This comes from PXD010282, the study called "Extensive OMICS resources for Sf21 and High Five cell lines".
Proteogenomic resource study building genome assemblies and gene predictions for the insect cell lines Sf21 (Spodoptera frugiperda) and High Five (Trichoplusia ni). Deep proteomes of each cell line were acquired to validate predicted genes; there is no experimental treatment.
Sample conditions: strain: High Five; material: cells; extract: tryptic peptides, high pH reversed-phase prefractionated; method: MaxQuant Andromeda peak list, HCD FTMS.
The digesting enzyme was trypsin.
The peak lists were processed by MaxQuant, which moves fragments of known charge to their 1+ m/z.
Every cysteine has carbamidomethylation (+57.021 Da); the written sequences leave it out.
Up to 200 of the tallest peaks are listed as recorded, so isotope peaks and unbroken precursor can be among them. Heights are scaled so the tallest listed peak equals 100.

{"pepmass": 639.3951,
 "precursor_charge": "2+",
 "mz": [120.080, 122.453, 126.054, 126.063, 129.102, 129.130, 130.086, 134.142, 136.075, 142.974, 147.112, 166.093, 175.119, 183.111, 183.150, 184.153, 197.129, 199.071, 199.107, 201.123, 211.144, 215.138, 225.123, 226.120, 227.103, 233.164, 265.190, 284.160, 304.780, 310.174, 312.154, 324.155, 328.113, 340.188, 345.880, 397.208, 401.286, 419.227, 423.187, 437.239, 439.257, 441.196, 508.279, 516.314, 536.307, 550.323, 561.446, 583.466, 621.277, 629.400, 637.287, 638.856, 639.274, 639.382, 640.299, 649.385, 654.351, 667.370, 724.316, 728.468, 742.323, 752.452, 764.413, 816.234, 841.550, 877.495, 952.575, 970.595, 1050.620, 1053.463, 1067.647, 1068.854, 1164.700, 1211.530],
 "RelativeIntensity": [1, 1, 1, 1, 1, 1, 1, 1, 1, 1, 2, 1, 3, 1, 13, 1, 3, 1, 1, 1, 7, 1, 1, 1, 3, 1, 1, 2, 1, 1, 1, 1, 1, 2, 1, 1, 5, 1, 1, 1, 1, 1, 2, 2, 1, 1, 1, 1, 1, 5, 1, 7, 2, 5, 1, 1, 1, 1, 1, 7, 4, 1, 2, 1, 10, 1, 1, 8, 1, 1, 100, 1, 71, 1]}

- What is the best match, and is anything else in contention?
  LPPELVLDIIR, probability 99%

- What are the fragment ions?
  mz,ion
175.119,y1
183.150,a2
184.153,a2 13C
199.107,internal-PE-CO
211.144,b2
227.103,internal-PE
324.155,internal-PPE
340.188,internal-PEL
401.286,y3
419.227,b4-H2O
437.239,b4
439.257,internal-PELV
516.314,y4
536.307,internal-PPELV
550.323,b5
629.400,y5
667.370,internal-PELVLD
728.468,y6
841.550,y7
877.495,b8
952.575,y8-H2O
970.595,y8
1050.620,y9-NH3
1067.647,y9
1164.700,y10

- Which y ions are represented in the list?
  y1, y3, y4, y5, y6, y7, y8, y9 and y10.

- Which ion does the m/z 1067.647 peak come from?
  Ion y9 is the peak at m/z 1067.647: the last 9 residues (PELVLDIIR), charge 1+.

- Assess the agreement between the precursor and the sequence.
  The mass error is +0.1 ppm, as the calculated m/z is 639.3950.

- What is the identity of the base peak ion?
  That peak, m/z 1067.647, is y9: the last 9 residues (PELVLDIIR), charge 1+.